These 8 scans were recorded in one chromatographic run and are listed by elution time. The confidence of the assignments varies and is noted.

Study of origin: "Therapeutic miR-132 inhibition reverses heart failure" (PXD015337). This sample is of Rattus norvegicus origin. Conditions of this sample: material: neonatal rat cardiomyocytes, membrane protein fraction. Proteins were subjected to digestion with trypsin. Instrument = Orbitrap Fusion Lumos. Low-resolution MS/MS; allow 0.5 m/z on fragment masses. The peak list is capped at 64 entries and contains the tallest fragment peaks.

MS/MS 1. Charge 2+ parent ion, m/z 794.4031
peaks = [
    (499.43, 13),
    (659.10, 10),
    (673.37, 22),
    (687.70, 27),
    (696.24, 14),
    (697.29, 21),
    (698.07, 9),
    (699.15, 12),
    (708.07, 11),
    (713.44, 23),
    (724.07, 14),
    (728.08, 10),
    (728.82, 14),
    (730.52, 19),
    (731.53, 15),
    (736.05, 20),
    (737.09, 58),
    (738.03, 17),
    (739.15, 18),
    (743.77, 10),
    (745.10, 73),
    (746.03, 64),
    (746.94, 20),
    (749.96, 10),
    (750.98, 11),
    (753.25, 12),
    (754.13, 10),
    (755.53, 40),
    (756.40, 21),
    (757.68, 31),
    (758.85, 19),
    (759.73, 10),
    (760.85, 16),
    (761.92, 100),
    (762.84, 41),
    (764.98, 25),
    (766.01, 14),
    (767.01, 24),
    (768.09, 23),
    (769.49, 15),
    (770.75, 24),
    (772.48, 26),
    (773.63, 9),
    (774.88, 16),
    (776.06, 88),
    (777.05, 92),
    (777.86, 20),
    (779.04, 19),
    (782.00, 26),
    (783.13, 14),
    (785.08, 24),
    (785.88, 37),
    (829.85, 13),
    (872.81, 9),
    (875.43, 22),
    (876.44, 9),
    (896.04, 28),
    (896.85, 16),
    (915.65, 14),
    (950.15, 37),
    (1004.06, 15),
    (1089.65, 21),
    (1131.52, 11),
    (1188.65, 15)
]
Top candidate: DVGKVVDSDRPEGSK
P(correct): 99%
Monoisotopic mass: 1586.7900 Da
Ion assignments:
499.43  b5
659.10  y12++
673.37  y6
713.44  b7
737.09  y14++
785.88  p-H2O++
875.43  y8
876.44  y8 13C
915.65  b9
1089.65  y10
1188.65  y11

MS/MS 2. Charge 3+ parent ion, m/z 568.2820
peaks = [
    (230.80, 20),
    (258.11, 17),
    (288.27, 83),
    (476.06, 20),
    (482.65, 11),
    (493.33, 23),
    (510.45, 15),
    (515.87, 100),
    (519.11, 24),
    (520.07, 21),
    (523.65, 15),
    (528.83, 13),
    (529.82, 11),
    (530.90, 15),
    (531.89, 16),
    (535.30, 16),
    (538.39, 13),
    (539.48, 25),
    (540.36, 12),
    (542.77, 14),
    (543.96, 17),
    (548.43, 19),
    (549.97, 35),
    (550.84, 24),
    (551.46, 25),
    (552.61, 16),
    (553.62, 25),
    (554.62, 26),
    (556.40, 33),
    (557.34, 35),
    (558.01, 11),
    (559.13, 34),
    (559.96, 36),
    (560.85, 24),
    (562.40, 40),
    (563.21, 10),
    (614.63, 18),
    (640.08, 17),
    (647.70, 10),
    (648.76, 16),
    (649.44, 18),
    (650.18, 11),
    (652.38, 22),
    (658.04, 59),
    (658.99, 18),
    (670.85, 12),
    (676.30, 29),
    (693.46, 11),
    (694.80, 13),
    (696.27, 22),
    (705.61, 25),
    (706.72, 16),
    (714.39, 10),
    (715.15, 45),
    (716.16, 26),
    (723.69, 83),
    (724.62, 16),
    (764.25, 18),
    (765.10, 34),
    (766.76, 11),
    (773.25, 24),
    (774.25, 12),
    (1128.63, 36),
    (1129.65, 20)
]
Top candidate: SAVMSGNRPLDDRER
P(correct): 99%
Monoisotopic mass: 1701.8217 Da
Ion assignments:
230.80  y3++
258.11  b3
288.27  y4++
476.06  b5
515.87  y13+++
528.83  y8++
539.48  y14+++
562.40  p-H2O+++
614.63  y10++
658.04  y11++
723.69  y12++
765.10  b14++
773.25  y13++
1128.63  b11
1129.65  b11 13C

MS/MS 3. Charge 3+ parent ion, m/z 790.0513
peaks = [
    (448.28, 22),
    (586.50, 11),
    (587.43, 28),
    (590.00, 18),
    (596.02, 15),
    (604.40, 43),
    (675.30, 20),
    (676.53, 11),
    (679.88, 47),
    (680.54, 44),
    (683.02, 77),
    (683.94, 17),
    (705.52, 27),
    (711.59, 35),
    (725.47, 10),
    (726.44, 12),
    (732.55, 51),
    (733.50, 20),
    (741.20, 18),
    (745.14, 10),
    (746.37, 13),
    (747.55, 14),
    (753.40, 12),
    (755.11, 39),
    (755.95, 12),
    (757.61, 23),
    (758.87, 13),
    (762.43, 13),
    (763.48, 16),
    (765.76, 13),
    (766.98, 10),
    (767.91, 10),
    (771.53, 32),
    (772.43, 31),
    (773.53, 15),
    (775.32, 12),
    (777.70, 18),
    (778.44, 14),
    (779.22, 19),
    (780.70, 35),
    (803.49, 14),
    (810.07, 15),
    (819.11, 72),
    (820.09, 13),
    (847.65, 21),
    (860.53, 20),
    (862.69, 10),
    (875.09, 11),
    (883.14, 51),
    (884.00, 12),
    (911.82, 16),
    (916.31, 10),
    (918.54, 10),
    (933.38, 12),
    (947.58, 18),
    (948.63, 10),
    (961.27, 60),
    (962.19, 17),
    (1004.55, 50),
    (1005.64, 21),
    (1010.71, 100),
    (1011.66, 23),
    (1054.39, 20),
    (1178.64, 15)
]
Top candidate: GARPAQQDGEPAWGSGAGAGVVSSR
P(correct): 99%
Monoisotopic mass: 2367.1316 Da
Ion assignments:
448.28  y4
590.00  b12++
596.02  y13++
604.40  y6
675.30  y7
679.88  y15++
683.02  b13++
711.59  b14++
732.55  y8
733.50  y8 13C
755.11  b15++
803.49  y9
810.07  b17-H2O++
819.11  b17++
847.65  b18++
860.53  y10
883.14  b19++
947.58  y11
948.63  y11 13C
961.27  b21++
1004.55  y12
1005.64  y12 13C
1010.71  b22++
1178.64  b12

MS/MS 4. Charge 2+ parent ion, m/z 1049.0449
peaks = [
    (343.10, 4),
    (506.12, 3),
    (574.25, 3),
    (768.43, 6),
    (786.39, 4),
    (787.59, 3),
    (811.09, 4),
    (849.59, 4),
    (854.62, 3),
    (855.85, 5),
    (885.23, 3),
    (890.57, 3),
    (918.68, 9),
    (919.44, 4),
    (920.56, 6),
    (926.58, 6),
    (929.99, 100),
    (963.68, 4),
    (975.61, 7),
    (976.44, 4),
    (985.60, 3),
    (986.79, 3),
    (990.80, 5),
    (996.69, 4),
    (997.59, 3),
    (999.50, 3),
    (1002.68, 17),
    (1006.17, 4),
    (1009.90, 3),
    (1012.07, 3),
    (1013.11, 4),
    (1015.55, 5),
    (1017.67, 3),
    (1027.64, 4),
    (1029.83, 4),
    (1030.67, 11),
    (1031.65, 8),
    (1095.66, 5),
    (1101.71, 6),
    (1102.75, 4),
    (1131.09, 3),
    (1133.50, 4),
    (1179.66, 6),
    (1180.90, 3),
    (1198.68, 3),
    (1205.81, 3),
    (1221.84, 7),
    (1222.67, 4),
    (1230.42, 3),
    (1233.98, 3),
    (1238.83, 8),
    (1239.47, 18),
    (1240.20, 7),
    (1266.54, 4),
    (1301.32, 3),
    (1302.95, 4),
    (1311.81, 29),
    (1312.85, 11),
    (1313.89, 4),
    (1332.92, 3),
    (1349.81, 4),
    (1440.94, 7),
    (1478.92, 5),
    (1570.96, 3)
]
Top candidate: ATVGQAEEPIVGQAEETVLR
P(correct): 90%
Monoisotopic mass: 2096.0750 Da
Ion assignments:
768.43  b8-H2O
786.39  b8
885.23  y16++
985.60  y9-NH3
996.69  b10
1002.68  y9
1095.66  b11
1101.71  y10
1102.75  y10 13C
1311.81  y12
1312.85  y12 13C
1440.94  y13

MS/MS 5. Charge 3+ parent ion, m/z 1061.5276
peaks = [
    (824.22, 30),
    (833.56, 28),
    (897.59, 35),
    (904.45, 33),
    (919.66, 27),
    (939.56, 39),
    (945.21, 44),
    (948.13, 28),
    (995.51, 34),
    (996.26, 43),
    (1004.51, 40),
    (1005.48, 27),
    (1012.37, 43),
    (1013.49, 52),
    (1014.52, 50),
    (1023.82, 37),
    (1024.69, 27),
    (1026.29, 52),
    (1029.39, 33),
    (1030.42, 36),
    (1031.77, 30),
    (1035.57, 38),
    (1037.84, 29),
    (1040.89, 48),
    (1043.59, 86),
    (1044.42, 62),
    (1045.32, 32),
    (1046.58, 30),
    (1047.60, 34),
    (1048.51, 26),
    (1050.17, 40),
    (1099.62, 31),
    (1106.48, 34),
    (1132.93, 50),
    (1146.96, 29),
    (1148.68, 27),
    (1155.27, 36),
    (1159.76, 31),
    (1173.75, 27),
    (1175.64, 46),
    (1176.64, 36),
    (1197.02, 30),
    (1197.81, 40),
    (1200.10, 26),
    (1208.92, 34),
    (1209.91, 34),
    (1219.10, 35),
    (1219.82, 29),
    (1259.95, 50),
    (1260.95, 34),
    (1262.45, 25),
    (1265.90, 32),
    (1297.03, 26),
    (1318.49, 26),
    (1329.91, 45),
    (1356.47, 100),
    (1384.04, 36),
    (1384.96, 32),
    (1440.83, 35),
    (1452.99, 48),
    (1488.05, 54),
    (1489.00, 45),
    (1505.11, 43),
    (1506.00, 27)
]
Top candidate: AHAFVVQQREEELQQTLQQEQNMLER
P(correct): 99%
Monoisotopic mass: 3181.5575 Da
Ion assignments:
833.56  b14++
897.59  b15++
919.66  y22+++ or y7
948.13  b16++
1004.51  b17++
1037.84  y25+++ or b9
1047.60  y8
1048.51  y8 13C
1132.93  b19++
1148.68  b10-H2O
1175.64  y9
1176.64  y9 13C
1197.02  b20++
1318.49  b22++
1384.04  b23++
1488.05  y24++
1505.11  b25++

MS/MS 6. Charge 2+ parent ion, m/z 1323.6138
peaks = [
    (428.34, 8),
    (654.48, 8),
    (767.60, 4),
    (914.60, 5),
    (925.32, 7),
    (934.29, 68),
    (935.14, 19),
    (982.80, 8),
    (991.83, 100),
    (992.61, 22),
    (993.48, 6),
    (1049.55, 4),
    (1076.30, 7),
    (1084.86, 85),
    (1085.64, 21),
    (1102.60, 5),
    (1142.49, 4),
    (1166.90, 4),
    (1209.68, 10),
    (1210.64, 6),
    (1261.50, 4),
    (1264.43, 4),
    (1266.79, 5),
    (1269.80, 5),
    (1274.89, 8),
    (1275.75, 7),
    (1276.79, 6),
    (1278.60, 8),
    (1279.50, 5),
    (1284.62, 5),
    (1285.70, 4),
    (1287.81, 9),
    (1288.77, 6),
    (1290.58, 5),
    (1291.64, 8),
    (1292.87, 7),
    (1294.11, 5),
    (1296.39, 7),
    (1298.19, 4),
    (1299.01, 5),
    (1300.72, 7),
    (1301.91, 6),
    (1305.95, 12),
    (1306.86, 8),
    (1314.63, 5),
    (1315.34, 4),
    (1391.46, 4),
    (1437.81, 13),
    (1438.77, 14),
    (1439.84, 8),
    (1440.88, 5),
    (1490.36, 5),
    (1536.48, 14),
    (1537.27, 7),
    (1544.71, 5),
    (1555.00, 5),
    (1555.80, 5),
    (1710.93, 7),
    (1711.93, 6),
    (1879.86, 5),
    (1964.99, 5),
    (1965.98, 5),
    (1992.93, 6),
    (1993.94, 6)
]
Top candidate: YTVDADDRSGEYSC(cam)IFLPEPVGR
P(correct): 99%
Monoisotopic mass: 2645.2068 Da
Ion assignments:
428.34  y4
654.48  y6
767.60  y7
914.60  y8
934.29  y16++
991.83  y17++
1084.86  y19++
1209.68  b11
1210.64  b11 13C
1274.89  y11
1275.75  y11 13C
1314.63  p-H2O++
1437.81  y12
1438.77  y12 13C
1710.93  y15
1711.93  y15 13C
1879.86  b16
1992.93  b17
1993.94  b17 13C

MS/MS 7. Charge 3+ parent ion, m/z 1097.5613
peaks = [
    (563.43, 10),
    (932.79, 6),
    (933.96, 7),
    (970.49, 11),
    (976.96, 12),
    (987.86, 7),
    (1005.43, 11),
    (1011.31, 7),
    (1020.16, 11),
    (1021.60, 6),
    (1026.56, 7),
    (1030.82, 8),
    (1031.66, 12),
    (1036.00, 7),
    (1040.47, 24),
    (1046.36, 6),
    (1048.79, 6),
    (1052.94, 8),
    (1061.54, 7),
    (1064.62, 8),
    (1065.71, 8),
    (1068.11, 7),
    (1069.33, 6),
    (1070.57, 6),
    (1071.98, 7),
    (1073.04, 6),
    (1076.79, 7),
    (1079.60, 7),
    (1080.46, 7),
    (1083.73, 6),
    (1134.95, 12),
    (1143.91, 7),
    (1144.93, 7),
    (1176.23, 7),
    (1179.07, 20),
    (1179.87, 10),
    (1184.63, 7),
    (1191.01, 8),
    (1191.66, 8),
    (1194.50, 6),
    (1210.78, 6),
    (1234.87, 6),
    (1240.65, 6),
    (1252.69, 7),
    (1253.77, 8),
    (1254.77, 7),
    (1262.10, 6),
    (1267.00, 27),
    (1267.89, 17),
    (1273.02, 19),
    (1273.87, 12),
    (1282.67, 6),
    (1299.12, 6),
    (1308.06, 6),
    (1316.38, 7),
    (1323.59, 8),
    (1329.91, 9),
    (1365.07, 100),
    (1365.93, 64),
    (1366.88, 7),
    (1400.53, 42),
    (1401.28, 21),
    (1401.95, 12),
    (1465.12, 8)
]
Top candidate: VTYKAPVPTGEVYFADSFDRGSLSGWILSK
P(correct): 60%
Not ruled out: none of these (prob. 40%)
Ion assignments:
563.43  b5
1020.16  b28+++
1064.62  y29+++
1065.71  y19-H2O++
1267.00  y23++
1316.38  y24++
1365.07  y25++
1400.53  y26++

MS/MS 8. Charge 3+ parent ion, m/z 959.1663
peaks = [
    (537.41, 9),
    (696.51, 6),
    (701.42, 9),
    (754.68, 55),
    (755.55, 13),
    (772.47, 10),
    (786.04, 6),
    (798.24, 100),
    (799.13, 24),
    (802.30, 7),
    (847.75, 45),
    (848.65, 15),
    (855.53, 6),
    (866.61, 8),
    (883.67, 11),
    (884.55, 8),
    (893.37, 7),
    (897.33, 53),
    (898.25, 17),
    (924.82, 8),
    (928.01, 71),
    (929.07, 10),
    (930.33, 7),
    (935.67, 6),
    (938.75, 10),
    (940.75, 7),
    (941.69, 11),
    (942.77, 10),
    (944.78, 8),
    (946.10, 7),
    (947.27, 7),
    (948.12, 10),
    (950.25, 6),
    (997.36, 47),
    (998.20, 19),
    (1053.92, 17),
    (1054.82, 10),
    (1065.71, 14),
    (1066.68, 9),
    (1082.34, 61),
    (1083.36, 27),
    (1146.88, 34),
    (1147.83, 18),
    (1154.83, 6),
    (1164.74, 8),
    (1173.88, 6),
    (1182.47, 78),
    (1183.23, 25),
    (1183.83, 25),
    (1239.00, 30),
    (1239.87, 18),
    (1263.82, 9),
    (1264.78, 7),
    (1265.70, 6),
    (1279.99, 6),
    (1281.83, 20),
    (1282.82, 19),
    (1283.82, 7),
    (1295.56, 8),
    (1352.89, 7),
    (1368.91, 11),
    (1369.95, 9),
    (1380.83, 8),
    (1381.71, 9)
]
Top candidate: TANLLAEGLSLVVSPDSIHSVAPENEGR
P(correct): 90%
Monoisotopic mass: 2874.4723 Da
Ion assignments:
701.42  y6
754.68  y14++
798.24  y15++
847.75  y16++
897.33  y17++
997.36  y19++
1053.92  y20++
1082.34  y21++
1146.88  y22++
1182.47  b12 or y23++
1239.00  y24++
1295.56  y12